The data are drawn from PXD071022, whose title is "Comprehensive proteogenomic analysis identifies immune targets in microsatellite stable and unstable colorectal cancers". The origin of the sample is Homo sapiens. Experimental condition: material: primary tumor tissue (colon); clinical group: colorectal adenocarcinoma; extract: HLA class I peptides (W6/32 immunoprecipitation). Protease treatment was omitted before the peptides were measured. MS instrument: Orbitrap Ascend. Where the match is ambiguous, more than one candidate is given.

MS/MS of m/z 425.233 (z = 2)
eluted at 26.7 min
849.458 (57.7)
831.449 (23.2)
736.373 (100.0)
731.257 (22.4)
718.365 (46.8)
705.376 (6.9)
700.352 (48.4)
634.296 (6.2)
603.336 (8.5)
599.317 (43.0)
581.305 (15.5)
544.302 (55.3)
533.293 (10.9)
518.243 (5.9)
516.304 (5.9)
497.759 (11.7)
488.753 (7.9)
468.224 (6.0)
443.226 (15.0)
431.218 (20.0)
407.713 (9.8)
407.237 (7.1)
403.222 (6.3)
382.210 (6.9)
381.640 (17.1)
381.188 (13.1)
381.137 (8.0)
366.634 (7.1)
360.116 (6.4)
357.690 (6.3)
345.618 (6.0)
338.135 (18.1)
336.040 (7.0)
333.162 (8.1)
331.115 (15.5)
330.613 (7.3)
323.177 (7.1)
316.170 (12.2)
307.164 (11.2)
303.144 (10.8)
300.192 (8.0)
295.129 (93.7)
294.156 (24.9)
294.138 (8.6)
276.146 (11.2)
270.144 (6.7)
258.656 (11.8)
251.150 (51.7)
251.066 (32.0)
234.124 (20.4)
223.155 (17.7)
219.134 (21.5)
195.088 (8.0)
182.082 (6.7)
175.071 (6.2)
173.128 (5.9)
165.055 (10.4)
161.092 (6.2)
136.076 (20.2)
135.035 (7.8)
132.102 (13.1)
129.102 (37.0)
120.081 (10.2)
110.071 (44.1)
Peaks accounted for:
imm(H) 110.071
y1 132.102
int SS 175.071
int HG 195.088
y2 219.134
a2 223.155
b2 251.150
int HGV 294.156
b6-18^2 307.164
b6^2 316.170
int GVHS 381.188
b4 407.237
int HGVH 431.218
y4 443.226
a5 516.304
b5 544.302
y6-18 581.305
y6 599.317
b7-18 700.352
b7 718.365
y7 736.373
prec 849.458
Best hit: LHGVHSSL
Estimated confidence: firm, 99%
PTMs: none
Chemical formula: C37H60N12O11
Calculated monoisotopic mass: 848.4505 Da
Intensity explained: 54%
Bonds covered: 6 of 7
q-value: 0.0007
Species: Homo sapiens
Measured neutral mass: 848.451 Da